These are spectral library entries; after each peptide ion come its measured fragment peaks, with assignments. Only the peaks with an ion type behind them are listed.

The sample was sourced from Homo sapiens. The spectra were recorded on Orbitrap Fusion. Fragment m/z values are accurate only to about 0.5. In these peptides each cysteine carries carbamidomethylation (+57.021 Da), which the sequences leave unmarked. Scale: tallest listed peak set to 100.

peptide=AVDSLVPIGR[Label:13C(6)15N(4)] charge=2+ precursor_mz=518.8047
143.10; I=87 a(2) / 171.02; I=35 b(2) / 185.11; I=16 y(1) / 286.11; I=13 b(3) /
355.09; I=13 b(4)-H2O / 434.23; I=21 y(4)-H2O / 452.27; I=100 y(4) / 453.25; I=14 y(4) 13C /
551.34; I=50 y(5) / 552.37; I=11 y(5) 13C / 664.42; I=18 y(6) / 751.42; I=35 y(7) /
752.38; I=14 y(7) 13C / 848.41; I=6 y(8)-H2O / 866.46; I=76 y(8) / 867.43; I=37 y(8) 13C
Match confidence: 99%